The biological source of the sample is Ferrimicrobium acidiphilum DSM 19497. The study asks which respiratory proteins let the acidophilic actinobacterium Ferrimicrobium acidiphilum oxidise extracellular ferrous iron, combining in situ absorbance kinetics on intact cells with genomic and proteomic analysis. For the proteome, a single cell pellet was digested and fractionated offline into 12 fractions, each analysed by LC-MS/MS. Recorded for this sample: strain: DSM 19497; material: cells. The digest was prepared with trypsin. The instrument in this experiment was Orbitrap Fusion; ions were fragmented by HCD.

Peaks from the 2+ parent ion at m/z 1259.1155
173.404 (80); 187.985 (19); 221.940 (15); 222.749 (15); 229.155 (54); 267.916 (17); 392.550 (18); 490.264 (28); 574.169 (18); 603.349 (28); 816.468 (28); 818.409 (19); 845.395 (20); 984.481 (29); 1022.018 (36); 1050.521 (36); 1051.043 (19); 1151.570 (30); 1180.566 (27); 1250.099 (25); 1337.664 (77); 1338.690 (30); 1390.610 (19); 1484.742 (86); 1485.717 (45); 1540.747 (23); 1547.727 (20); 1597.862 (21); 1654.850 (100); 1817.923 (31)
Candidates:
1) SQTTGPQYGIFGDSYVNVLSLN[Deamidated]R: 80%
2) anything else: 20%
Observed mass: 2516.216 Da
What each peak is: 490.264 = y4 | 603.349 = y5 | 816.468 = y7 | 1337.664 = y12 | 1484.742 = y13 | 1654.850 = y15 | 1817.923 = y16 | 1022.018 = y18++ | 1050.521 = y19++ | 1151.570 = y21++ | 1180.566 = b11 | 1250.099 = precursor-H2O++